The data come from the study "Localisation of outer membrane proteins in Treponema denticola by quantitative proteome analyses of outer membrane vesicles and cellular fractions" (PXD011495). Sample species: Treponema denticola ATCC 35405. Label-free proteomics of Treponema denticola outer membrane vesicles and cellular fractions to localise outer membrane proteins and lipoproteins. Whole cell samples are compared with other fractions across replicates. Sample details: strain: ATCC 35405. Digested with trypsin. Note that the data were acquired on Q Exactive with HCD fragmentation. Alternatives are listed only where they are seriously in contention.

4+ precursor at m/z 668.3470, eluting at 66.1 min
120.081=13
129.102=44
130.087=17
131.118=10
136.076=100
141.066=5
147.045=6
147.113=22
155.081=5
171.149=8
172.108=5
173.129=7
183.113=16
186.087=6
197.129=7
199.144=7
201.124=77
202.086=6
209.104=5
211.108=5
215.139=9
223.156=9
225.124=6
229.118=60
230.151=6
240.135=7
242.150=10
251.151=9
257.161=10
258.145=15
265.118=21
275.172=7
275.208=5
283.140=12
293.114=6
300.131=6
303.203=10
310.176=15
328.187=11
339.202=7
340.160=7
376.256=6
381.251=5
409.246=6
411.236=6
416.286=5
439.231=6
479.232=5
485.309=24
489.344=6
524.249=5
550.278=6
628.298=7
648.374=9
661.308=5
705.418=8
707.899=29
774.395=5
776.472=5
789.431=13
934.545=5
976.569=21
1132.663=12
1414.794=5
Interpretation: VELQANNIHIFGDADQEKYPLQK 90%
Molecular formula: C119H184N32O38
Precursor error: +5.2 ppm
Intensity explained: 56%
Bonds covered: 6 of 22
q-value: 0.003
Taxon: Treponema denticola
Observed mass: 2669.359 Da
Stretches of unproven order: V1-E2, L3-E17, P20-L21
Fragment ions: 120.08 imm(F), 129.10 y1-H2O, 130.09 y1-NH3, 136.08 imm(Y), 147.11 y1, 186.09 internal AN, 201.12 a2, 211.11 b2-H2O, 223.16 internal IH-CO, 229.12 b2, 242.15 internal LQ, 251.15 internal IH, 257.16 y2-H2O, 258.15 y2-NH3, 275.17 y2, 300.13 internal ANN, 339.20 internal PLQ, 485.31 y4, 648.37 y5, 776.47 y6